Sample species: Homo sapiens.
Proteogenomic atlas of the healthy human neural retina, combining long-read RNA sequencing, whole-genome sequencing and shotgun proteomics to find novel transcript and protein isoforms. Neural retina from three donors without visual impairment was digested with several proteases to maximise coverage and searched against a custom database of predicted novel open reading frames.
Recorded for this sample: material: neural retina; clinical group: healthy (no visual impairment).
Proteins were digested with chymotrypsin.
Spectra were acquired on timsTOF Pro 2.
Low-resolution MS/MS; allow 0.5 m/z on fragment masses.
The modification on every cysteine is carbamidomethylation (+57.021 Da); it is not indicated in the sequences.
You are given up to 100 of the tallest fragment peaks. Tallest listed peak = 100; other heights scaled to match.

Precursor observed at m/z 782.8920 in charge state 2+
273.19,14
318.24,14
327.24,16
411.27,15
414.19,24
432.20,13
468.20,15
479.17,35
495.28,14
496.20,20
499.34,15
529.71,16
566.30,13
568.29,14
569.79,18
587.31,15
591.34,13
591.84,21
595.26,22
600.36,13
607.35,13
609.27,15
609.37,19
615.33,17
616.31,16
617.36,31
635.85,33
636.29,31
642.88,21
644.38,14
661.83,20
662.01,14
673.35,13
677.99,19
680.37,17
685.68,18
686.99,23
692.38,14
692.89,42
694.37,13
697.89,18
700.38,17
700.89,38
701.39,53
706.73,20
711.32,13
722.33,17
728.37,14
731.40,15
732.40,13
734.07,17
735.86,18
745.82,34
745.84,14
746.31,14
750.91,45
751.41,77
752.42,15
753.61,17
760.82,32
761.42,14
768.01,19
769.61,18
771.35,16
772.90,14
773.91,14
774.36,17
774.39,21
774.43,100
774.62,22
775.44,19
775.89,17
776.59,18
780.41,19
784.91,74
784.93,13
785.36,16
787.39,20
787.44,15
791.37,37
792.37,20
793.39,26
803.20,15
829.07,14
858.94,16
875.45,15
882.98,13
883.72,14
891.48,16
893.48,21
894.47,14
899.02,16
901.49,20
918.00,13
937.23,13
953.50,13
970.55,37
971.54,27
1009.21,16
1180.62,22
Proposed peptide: IGRKFGDPVVQSDM[+15.9949] - almost certain
Mods: oxidation on M14 | Elemental formula: C67H109N19O22S | Theoretical neutral mass: 1563.7715 Da | Error: -1.3 ppm | Explained intensity: 13% | Backbone bonds with an ion: 6 of 13 | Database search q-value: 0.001 | Precursor neutral mass: 1563.769 Da | Specificity: one end was not made by the enzyme
Fragment ions:
b3 327.24
y4-NH3 479.17
y4 496.20
y5 595.26
y6 694.37
y12^2+ 697.89
y7 791.37
y7 M+1 792.37
b9-NH3 953.50
b9 970.55
b9 M+1 971.54
b11-NH3 1180.62